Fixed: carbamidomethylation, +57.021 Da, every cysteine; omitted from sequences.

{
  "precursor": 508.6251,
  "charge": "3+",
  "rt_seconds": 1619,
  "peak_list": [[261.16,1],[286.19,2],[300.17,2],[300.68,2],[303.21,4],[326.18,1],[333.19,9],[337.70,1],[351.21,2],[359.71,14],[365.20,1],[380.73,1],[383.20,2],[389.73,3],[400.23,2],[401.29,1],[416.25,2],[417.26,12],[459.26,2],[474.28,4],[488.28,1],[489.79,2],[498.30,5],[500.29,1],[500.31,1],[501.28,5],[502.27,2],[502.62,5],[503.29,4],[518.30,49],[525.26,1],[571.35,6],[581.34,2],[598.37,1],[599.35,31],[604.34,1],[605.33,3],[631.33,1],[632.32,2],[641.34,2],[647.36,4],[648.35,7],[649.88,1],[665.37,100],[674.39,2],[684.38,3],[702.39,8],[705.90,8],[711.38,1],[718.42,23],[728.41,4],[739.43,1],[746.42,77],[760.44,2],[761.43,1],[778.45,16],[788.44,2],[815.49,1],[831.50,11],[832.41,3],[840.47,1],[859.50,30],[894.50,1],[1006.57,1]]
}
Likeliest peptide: LIRDTFIFTNKR
Estimated probability: 99%
Alternatives: none close
Mods: none
Elemental formula: C70H114N20O18
Precursor error: -5.6 ppm
Cleavages seen: 8 of 11
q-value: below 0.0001
Precursor neutral mass: 1522.853 Da
Residues whose order the peaks leave open: I2-D4, K11-R12
Explained peaks: y2 +KR = 303.21; y3 +N = 417.26; y4 +T = 518.30; y5 +F = 665.37; y5²⁺ = 333.19; y6 +I = 778.45; y6²⁺ = 389.73; y11²⁺ = 705.90; b4 = 498.30; b5 +T = 599.35; b6 +F = 746.42; b7 +I = 859.50; b8 +F = 1006.57; y2-NH3 = 286.19; y3-NH3 = 400.23; y4-H2O = 500.29; y4-NH3 = 501.28; y5-H2O = 647.36; y5-NH3 = 648.35; y6-H2O = 760.44; y6-NH3 = 761.43; y6-H2O²⁺ = 380.73; b5-H2O = 581.34; b6-H2O = 728.41; a5 = 571.35; a6 = 718.42; a7 = 831.50; p-H2O³⁺ = 502.62

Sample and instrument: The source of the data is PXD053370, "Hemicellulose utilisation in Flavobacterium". Organism: Flavobacterium sp. F52. Sample conditions: material: whole cells; medium: minimal A medium with glucose. The protease here was trypsin. The experiment used Orbitrap Fusion as its mass spectrometer.